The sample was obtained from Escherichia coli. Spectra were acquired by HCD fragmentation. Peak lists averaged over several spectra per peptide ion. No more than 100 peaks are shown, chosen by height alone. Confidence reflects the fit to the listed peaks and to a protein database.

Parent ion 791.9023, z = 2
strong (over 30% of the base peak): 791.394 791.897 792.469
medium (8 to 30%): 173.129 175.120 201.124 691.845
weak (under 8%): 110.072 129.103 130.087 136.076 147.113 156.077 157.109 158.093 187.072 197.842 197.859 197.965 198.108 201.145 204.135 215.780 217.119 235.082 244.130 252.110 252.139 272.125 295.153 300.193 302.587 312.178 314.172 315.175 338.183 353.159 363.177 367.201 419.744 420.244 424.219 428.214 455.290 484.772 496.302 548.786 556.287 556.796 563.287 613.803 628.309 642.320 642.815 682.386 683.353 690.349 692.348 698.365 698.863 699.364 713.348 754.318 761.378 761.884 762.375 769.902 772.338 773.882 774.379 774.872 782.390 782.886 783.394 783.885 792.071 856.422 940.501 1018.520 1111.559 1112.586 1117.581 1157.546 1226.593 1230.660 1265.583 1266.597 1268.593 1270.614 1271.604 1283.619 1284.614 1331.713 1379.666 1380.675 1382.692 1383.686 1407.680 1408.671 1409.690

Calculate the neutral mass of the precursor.
1581.790 Da = 2 × (m/z − 1.00728).

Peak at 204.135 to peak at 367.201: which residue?
The gap equals 163.066 and corresponds to tyrosine (Y), which has a residue mass of 163.063.

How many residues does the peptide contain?
The peptide is 16 residues long.

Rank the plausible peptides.
TVVGDGNGRVGFGYGK, probability 0.99

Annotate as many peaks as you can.
y1-H2O = 129.103, y1-NH3 = 130.087, imm. Y = 136.076, y1 = 147.113, a2 = 173.129, b2 = 201.124, y2 = 204.135, int(VGD) = 272.125, b3 = 300.193, y3 = 367.201, y4 = 424.219, y11^2 = 556.287, y11^2 isotope = 556.796, y12^2 = 613.803, y6 = 628.309, y13^2 = 642.320, y13^2 isotope = 642.815, b14^2 = 690.349, y14^2 = 691.845, y14^2 isotope = 692.348, prec-H2O^2 = 782.886, prec-H2O^2 isotope = 783.394, prec-H2O^2 2nd isotope = 783.885, prec^2 = 791.897, b9 = 856.422, y9 = 940.501, y11 = 1111.559, y12 = 1226.593, y13-H2O = 1265.583, y13-NH3 = 1266.597, y13 = 1283.619, y13 isotope = 1284.614, b14 = 1379.666, b14 isotope = 1380.675, y14 = 1382.692, y14 isotope = 1383.686

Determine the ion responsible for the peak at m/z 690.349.
The ion b14^2 gives the peak at m/z 690.349; it corresponds to the first 14 residues (TVVGDGNGRVGFGY), charge 2+.

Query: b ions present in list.
b2, b3, b9 and b14.